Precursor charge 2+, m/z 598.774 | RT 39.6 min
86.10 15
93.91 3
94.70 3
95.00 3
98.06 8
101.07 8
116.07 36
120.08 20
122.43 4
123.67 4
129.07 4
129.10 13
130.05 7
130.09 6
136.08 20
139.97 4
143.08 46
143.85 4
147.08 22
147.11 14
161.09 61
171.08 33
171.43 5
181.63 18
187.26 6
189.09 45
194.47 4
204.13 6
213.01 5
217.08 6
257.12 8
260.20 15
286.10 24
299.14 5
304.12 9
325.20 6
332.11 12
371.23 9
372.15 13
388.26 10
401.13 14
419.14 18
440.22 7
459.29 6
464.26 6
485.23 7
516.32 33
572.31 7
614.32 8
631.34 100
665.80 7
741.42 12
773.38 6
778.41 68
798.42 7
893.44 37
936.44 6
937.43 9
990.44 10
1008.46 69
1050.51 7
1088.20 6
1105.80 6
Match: STDDFN[Deamidated]GAQLK
Match confidence: 0.99
Alternatives: none close
Mods: deamidation on N6
Formula: C50H77N13O21
Theoretical neutral mass: 1195.5357 Da
Bond coverage: 9 of 10
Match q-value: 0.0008
Order not fixed by the main ion series: S1-T2
Fragment annotation:
  86.10 imm L/I
  101.07 imm Q
  120.08 imm F
  129.07 int GA
  129.10 y1-H2O+
  130.09 y1-NH3+
  147.11 y1+
  161.09 a2+
  171.08 b2-H2O+
  189.09 b2+
  217.08 int TD
  257.12 int GAQ
  260.20 y2+
  286.10 b3-H2O+
  304.12 b3+
  332.11 int TDD
  371.23 y3-NH3+
  372.15 int N[Deamidated]GAQ
  388.26 y3+
  401.13 b4-H2O+
  419.14 b4+
  459.29 y4+
  516.32 y5+
  614.32 y6-NH3+
  631.34 y6+
  778.41 y7+
  893.44 y8+
  1008.46 y9+

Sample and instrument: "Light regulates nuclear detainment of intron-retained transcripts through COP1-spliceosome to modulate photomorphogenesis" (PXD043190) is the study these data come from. Species of origin: Arabidopsis thaliana. Recorded for this sample: genotype: DCS1 overexpression (YFP tag); treatment: immunoprecipitation bait DCS1 (YFP tag). Protease used: trypsin. Recorded with HCD fragmentation (instrument: Orbitrap Fusion).